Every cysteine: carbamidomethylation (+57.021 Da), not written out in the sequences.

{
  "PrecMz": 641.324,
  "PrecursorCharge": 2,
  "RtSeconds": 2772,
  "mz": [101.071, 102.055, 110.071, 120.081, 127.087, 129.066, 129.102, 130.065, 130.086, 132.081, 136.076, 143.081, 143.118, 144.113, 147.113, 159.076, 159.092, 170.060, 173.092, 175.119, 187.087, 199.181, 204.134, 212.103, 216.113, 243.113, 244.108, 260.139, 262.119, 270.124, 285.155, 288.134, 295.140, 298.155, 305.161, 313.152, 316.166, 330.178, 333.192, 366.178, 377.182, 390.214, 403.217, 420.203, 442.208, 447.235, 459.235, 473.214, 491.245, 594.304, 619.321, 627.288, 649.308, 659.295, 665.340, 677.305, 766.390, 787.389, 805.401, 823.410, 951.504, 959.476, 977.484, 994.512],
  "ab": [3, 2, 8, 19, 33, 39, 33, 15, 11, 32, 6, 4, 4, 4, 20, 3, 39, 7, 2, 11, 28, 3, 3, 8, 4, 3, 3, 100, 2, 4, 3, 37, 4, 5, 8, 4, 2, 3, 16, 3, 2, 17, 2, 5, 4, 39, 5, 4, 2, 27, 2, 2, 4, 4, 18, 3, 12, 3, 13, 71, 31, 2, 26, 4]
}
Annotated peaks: {"a2": 260.139, "y8": 823.410, "Imm-W": 159.092, "y4": 447.235, "b2": 288.134, "y1-H2O": 129.102, "y5": 594.304, "y9-NH3": 977.484, "y1": 147.113, "Imm-F": 120.081, "y6": 665.340, "y3": 390.214, "y2": 333.192, "y8-H2O": 805.401, "y7": 766.390, "y1-NH3": 130.086, "b3": 459.235, "int(GW-CO)": 216.113, "y9": 994.512, "b3-NH3": 442.208, "b2-H2O": 270.124, "int(K(carb)GT)": 330.178, "int(GT)": 159.076, "int(GW)": 244.108, "int(GTAF)": 377.182, "int(FGG)": 262.119, "int(TA)": 173.092, "y2-NH3": 316.166}
Proposed sequence: TWK(carb)GTAFGGWK
Estimated probability: 90%
Other possibilities: (carb)-TWKGTAFGGWK - 10%
The fragments leave the site open.
Mods: carbamylation on K3 | Theoretical neutral mass: 1280.6302 Da | Source protein: Alcohol dehydrogenase class-3 (ADH5, P11766) | Residues: 313-323 | Observed mass: 1280.633 Da

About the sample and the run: Sample from Homo sapiens. Proteins were digested with trypsin. Fragmentation was done with HCD.